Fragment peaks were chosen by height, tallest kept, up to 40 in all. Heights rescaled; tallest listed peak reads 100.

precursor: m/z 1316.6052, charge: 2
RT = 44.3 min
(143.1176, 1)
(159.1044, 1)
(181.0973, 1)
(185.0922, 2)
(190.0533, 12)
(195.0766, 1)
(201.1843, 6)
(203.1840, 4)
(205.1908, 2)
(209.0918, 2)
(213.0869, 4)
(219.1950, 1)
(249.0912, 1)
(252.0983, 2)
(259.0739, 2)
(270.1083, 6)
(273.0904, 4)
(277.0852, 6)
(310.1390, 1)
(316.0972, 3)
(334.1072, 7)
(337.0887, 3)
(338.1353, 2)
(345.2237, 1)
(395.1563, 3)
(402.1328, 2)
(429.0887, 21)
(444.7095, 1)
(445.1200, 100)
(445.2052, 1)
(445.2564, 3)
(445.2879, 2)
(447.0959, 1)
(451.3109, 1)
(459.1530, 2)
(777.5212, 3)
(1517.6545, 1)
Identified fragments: 190.05 b1 | 273.09 b2-CH4SO | 777.52 y4 | 337.09 b2 | 459.15 b4-CH4SO | 402.13 b3-CH4SO | 451.31 y1
Candidate sequences:
- [Acetyl]-M[Oxidation]M[Oxidation]EGLDDGPDFLSEEDRGLK[iTRAQ8plex] (60%)
Observed mass: 2631.196 Da

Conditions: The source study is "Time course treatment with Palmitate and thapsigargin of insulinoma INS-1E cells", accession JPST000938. The biological source of the sample is Rattus rattus. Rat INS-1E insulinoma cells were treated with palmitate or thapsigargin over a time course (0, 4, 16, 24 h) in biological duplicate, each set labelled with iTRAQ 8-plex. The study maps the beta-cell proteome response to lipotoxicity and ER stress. Sample details: material: INS-1E insulinoma cells; strain: INS-1E. The enzyme used for digestion was trypsin. Acquisition: HCD on LTQ Orbitrap Velos.